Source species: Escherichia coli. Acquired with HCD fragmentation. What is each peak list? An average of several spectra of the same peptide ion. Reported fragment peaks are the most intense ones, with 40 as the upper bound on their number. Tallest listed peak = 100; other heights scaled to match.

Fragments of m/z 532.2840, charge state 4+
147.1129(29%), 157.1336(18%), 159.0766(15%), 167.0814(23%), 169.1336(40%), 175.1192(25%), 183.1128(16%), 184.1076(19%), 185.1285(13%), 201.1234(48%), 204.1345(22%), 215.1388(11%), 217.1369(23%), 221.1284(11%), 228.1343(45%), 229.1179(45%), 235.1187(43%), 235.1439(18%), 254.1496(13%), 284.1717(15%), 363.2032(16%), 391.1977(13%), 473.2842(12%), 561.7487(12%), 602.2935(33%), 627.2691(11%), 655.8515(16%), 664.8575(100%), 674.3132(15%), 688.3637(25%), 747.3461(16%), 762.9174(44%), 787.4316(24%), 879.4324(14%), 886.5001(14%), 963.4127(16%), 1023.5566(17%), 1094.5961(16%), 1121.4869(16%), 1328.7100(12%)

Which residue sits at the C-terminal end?
K (lysine).

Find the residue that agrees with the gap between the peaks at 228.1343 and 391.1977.
They sit 163.0634 apart, and that matches tyrosine (Y) (residue mass 163.0633).

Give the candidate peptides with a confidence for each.
AGVYPNPVPHAHVVTTTTHK (99%)

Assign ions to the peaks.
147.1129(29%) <y(1)>, 157.1336(18%) <unassigned>, 159.0766(15%) <unassigned>, 167.0814(23%) <unassigned>, 169.1336(40%) <unassigned>, 175.1192(25%) <unassigned>, 183.1128(16%) <int(VT-H2O)>, 184.1076(19%) <y(3)-H2O++>, 185.1285(13%) <unassigned>, 201.1234(48%) <int(VT)>, 204.1345(22%) <unassigned>, 215.1388(11%) <unassigned>, 217.1369(23%) <unassigned>, 221.1284(11%) <unassigned>, 228.1343(45%) <b(3)>, 229.1179(45%) <unassigned>, 235.1187(43%) <int(PH)>, 235.1439(18%) <unassigned>, 254.1496(13%) <unassigned>, 284.1717(15%) <y(2)>, 363.2032(16%) <a(4)>, 391.1977(13%) <b(4)>, 473.2842(12%) <unassigned>, 561.7487(12%) <unassigned>, 602.2935(33%) <b(6)>, 627.2691(11%) <unassigned>, 655.8515(16%) <y(12)-H2O++>, 664.8575(100%) <y(12)++>, 674.3132(15%) <unassigned>, 688.3637(25%) <y(6)>, 747.3461(16%) <unassigned>, 762.9174(44%) <y(14)++>, 787.4316(24%) <y(7)>, 879.4324(14%) <unassigned>, 886.5001(14%) <y(8)>, 963.4127(16%) <unassigned>, 1023.5566(17%) <y(9)>, 1094.5961(16%) <y(10)>, 1121.4869(16%) <unassigned>, 1328.7100(12%) <y(12)>

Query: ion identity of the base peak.
For m/z 664.8575, the assignment is y(12)++: the last 12 residues (PHAHVVTTTTHK), charge 2+.

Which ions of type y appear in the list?
y1, y2, y6, y7, y8, y9, y10, y12 and y14.